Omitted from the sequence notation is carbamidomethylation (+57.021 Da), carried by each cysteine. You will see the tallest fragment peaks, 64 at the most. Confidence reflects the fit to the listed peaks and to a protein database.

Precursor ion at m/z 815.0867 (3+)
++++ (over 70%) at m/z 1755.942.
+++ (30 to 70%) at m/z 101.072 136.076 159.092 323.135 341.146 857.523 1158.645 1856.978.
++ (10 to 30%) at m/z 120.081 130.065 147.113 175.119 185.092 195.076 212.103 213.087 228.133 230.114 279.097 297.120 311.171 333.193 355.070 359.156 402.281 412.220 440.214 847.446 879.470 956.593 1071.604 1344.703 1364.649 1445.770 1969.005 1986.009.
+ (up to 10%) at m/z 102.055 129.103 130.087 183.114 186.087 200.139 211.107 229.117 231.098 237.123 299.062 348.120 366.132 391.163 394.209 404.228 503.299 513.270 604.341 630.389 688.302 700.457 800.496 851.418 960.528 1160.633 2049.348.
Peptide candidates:
1. ETQVETPNVTWSDVGGLLDVKR | almost certain, 99%
Mods: none
Theoretical neutral mass: 2442.2391 Da
Precursor mass error: -0.3 ppm
Species: Trypanosoma brucei
Stretches of unproven order: E1-T2, P7-V9, G16-L17, L18-D19, V20-K21
Fragment ions: 175.119 (y(1)) | 402.281 (y(3)) | 630.389 (y(5)) | 800.496 (y(7)) | 857.523 (y(8)) | 956.593 (y(9)) | 1071.604 (y(10)) | 1158.645 (y(11)) | 1344.703 (y(12)) | 1445.770 (y(13)) | 1755.942 (y(16)) | 1856.978 (y(17)) | 1986.009 (y(18)) | 231.098 (b(2)) | 359.156 (b(3)) | 688.302 (b(6)) | 1969.005 (y(18)-NH3) | 213.087 (b(2)-H2O) | 341.146 (b(3)-H2O) | 440.214 (b(4)-H2O) | 102.055 (a(1)) | 200.139 (int. QV-CO) | 211.107 (int. VE-H2O) | 212.103 (int. PN) | 228.133 (int. QV) | 229.117 (int. VE) | 230.114 (int. TQ) | 311.171 (int. PNV) | 412.220 (int. TPNV) | 101.072 (immonium Q) | 159.092 (immonium W)

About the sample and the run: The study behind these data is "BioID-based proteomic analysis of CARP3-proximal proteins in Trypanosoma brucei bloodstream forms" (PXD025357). Sample source (organism): Trypanosoma brucei. Sample details: material: cells; time: bloodstream form. Cleavage enzyme: trypsin. MS/MS acquired on Q Exactive. Where isotope peaks gave a fragment's charge, it was converted to its singly charged m/z.